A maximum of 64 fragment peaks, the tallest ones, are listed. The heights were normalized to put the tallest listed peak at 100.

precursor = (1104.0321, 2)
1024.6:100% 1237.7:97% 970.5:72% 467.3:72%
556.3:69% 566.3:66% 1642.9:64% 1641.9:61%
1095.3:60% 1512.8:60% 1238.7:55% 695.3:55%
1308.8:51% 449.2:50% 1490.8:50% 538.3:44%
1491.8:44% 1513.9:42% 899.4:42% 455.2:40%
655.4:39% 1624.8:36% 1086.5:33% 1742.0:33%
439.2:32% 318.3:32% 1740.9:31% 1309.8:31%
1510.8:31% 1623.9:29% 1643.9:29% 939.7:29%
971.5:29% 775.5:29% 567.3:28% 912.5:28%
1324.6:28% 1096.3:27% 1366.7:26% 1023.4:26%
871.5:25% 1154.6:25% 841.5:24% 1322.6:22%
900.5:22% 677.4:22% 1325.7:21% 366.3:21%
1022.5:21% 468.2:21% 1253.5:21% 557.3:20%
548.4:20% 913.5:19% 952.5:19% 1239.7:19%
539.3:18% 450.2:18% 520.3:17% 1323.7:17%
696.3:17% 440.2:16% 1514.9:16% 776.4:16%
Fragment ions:
ion	m/z
y4	318.3
y5 +H	455.2
y6 +T	556.3
y7 +V	655.4
y8 +W	841.5
y9 +A	912.5
y12 +PEV	1237.7
y13 +A	1308.8
y15 +GF	1512.8
y16 +E	1641.9
y17 +V	1740.9
y18++ +H	939.7
b4	467.3
b5 +V	566.3
b6 +E	695.3
b8 +GF	899.4
b9 +A	970.5
b13	1366.7
b4-H2O	449.2
b5-H2O	548.4
b6-H2O	677.4
b9-H2O	952.5
a4	439.2
a8	871.5
a5 or y6-H2O	538.3
y16-H2O or a15	1623.9
prec-H2O++	1095.3
b4-H2O 13C	450.2
b4 13C	468.2
y6 13C	557.3
b5 13C	567.3
b6 13C	696.3
b8 13C	900.5
y9 13C	913.5
b9 13C	971.5
y12 13C	1238.7
y13 13C	1309.8
y15 13C	1513.9
y16 13C	1642.9
y17 13C	1742.0
Likeliest peptide: EAEHVEGFAPEVAWVTHGGGK (prob. 99%)
Formula: C99H143N27O31 | Calculated mass: 2206.0443 Da | Precursor error: +2.4 ppm | Share of listed intensity explained: 70% | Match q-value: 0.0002 | Measured neutral mass: 2206.050 Da

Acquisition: Sample details: organism: enrichment culture (Acetobacterium wieringae and Comamonas sp.); material: cells; medium: H2/bicarbonate minimal medium; treatment: isoprene; time: 10 days. Proteolysis was carried out with trypsin. Acquisition: HCD on Orbitrap Fusion Lumos. Fragment masses are of low resolution, good to about 0.5 m/z.